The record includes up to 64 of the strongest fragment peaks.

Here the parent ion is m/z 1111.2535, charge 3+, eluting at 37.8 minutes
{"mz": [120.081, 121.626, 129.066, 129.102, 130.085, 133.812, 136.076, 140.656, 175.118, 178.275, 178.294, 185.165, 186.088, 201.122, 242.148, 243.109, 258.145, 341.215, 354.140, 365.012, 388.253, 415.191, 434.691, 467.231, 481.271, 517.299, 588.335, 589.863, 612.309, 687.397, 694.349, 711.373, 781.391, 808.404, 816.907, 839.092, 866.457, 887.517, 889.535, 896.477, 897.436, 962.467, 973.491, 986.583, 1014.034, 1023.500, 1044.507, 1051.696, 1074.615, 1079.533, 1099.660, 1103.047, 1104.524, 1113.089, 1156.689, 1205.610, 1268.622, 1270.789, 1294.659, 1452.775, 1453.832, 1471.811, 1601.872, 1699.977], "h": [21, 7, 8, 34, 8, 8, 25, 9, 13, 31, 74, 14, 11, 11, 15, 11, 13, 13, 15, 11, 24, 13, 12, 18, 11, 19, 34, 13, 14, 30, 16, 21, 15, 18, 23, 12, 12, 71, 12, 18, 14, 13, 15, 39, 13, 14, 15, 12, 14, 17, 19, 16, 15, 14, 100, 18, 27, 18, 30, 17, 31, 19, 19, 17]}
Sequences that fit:
* QGGQLQVEKEMGYLAVEDSIGLVSLVAELQK [99%]
Calculated monoisotopic mass: 3330.7381 Da
Precursor mass error: +0.2 ppm
Share of listed intensity explained: 56%
Cleavages seen: 16 of 30
Peaks accounted for:
388.253: y3 +LQK
517.299: y4 +E
588.335: y5 +A
687.397: y6 +V
887.517: y8 +SL
986.583: y9 +V
1099.660: y10 +L
1156.689: y11 +G
1471.811: y14 +DSI
1699.977: y16 +VE
186.088: b2 +QG
243.109: b3 +G
612.309: b6 +QLQ
711.373: b7 +V
781.391: b14++
816.907: b15++ +A
866.457: b16++ +V
129.102: y1-H2O
130.085: y1-NH3
258.145: y2-NH3
1453.832: y14-H2O
354.140: b4-NH3
467.231: b5-NH3
694.349: b7-NH3
1079.533: b10-H2O
808.404: b15-NH3++
201.122: internal SI
242.148: internal QL
341.215: internal LQV
136.076: imm Y

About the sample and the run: The analysed material came from Mus musculus. The sample: material: chromatoid body from testis; genotype: control (Smg6 floxed, Ngn3-Cre negative); extract: DDX4 immunoprecipitation (chromatoid body isolation). Digestion enzyme: trypsin. MS/MS on LTQ Orbitrap Elite, fragmentation by HCD.